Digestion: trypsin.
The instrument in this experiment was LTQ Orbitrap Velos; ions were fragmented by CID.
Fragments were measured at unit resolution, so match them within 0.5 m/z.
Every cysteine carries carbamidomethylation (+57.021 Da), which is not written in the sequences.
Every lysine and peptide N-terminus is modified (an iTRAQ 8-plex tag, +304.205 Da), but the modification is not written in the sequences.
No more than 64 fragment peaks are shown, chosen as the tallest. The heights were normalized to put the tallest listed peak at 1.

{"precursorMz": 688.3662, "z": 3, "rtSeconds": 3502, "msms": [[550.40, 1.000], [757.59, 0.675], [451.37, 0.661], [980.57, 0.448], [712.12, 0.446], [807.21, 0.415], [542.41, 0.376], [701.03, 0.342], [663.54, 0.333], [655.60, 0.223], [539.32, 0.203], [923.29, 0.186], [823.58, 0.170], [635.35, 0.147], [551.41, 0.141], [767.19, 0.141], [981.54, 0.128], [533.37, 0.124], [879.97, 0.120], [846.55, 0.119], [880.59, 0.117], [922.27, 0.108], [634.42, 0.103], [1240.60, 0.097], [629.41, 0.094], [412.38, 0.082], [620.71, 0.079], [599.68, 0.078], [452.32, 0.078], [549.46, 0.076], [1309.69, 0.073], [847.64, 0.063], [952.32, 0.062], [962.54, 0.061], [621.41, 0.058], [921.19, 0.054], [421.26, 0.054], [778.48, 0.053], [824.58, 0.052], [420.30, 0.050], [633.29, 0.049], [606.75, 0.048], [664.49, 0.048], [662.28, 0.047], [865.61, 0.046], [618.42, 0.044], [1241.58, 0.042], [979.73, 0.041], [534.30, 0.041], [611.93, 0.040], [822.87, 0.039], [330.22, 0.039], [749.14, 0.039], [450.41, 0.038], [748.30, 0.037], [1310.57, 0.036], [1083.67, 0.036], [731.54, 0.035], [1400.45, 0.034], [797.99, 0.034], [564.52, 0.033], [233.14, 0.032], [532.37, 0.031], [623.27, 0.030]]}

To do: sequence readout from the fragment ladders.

A precursor at m/z 688.3662 with charge 3+ means a neutral mass of 2062.077 Da.

y ions in order from the C-terminus, measured from water plus a proton (19.018):
y1 451.37: +432.35 = K(+304.21)
y2 550.40: +99.03 = V
y3 663.54: +113.14 = L/I
y4 823.58: +160.04 = C(+57.02)
y6 1083.67: +260.09 = a gap that may be E + M, or F + L/I, or L/I + M(+15.99), or P + Y (this step gives no order)
Step from the final y ion to the whole peptide (MH+): 979.41 = an unread stretch

b ions read from the N-terminal end; the starting point is a proton (1.007):
b1 420.30: +419.29 = D with the terminal +304.21
b2 533.37: +113.07 = L/I
b3 634.42: +101.05 = T
b5 778.48: +144.06 = a gap that may be G + S (this step gives no order)
b6 865.61: +87.13 = S
b7 980.57: +114.96 = D
b9 1240.60: +260.03 = a gap that may be E + M, or F + L/I, or L/I + M(+15.99), or P + Y (this step gives no order)

These steps get as far as DLT<144.06>SD<260.03>CLVK, leaving the gaps open. Read L as L or I.

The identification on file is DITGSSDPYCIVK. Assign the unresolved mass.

GS weighs 144.053, for the gap of 144.06.
PY weighs 260.116, for the gap of 260.03.
Its calculated mass is 2062.087 Da, and the precursor gives 2062.077.

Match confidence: 99%
Fragment assignments: 451.37 = y1; 550.40 = y2; 663.54 = y3; 823.58 = y4; 412.38 = y4++; 1083.67 = y6; 542.41 = y6++; 420.30 = b1; 533.37 = b2; 634.42 = b3; 778.48 = b5; 865.61 = b6; 980.57 = b7; 539.32 = b8++; 1240.60 = b9; 701.03 = b10++; 757.59 = b11++; 807.21 = b12++; 532.37 = y2-H2O; 962.54 = b7-H2O; 611.93 = b9-H2O++; 797.99 = b12-H2O++; 452.32 = y1 isotope; 534.30 = b2 isotope; 551.41 = y2 isotope; 664.49 = y3 isotope; 824.58 = y4 isotope; 981.54 = b7 isotope; 1241.58 = b9 isotope